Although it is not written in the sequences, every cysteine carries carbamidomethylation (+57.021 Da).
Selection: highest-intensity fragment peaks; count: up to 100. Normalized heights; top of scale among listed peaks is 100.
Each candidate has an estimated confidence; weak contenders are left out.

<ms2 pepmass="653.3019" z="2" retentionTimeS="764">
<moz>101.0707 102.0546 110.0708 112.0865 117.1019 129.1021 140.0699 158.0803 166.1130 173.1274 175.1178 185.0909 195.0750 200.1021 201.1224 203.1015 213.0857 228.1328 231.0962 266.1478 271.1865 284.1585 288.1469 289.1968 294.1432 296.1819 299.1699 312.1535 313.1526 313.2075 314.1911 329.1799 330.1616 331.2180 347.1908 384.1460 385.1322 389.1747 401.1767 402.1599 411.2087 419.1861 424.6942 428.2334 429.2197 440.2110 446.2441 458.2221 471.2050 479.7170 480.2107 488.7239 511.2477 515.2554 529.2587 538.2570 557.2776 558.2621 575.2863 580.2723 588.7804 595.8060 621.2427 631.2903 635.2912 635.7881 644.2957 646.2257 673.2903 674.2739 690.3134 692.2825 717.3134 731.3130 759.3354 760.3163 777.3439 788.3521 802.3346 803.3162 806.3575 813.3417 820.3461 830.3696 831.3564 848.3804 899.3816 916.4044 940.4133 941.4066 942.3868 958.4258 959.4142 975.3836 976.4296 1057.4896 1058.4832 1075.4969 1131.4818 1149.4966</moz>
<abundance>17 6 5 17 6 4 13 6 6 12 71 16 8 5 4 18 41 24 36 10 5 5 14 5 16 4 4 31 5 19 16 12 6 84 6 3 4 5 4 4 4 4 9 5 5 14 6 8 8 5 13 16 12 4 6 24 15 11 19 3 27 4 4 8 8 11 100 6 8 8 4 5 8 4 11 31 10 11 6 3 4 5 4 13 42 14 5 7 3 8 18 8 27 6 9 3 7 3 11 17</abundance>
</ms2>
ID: ETVQASDEDRR [very strong, 99%]
Formula: C50H84N18O23; Calculated monoisotopic mass: 1304.5957 Da; Precursor error: -4.9 ppm; Intensity explained: 75%; Bonds covered: 10 of 10; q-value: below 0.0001; Neutral mass: 1304.589 Da; Order taken from the database: none
Peak assignments:
m/z 644.2957: parent-H2O²⁺
m/z 331.2180: y2
m/z 175.1178: y1
m/z 831.3564: y7-NH3
m/z 213.0857: b2-H2O
m/z 231.0962: b2
m/z 312.1535: b3-H2O
m/z 760.3163: y6-NH3
m/z 588.7804: y10²⁺
m/z 959.4142: y8-NH3
m/z 538.2570: y9²⁺
m/z 228.1328: internal-VQ
m/z 575.2863: y4
m/z 313.2075: y2-H2O
m/z 203.1015: a2
m/z 101.0707: immonium Q
m/z 112.0865: immonium R-NH3
m/z 314.1911: y2-NH3
m/z 488.7239: y8²⁺
m/z 557.2776: y4-H2O
m/z 440.2110: b4-H2O
m/z 848.3804: y7
m/z 480.2107: y8-NH3²⁺
m/z 830.3696: y7-H2O
m/z 511.2477: b5-H2O
m/z 329.1799: internal-TVQ
m/z 173.1274: internal-TV-CO
m/z 759.3354: y6-H2O
m/z 1131.4818: b10
m/z 558.2621: y4-NH3
m/z 777.3439: y6
m/z 976.4296: y8
m/z 424.6942: y7²⁺
m/z 958.4258: y8-H2O
m/z 458.2221: b4
m/z 673.2903: y5-NH3
m/z 1058.4832: y9-NH3
m/z 446.2441: y3
m/z 330.1616: b3
m/z 529.2587: b5
m/z 102.0546: a1
m/z 975.3836: b9
m/z 428.2334: y3-H2O
m/z 200.1021: internal-QA
m/z 429.2197: y3-NH3
m/z 389.1747: y6²⁺
m/z 479.7170: y8-H2O²⁺
m/z 299.1699: internal-VQA
m/z 401.1767: internal-EDR
m/z 201.1224: internal-TV
m/z 690.3134: y5
m/z 731.3130: b7
m/z 402.1599: internal-QASD
m/z 1057.4896: y9-H2O
m/z 580.2723: y10-NH3²⁺
m/z 1075.4969: y9

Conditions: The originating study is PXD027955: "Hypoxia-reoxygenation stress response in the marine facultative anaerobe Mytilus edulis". The sample analysed here came from Mytilus edulis. Conditions of this sample: material: digestive gland mitochondria; extract: phosphoprotein enrichment; treatment: normoxic control. Proteins were proteolysed with trypsin. Acquired on Q Exactive.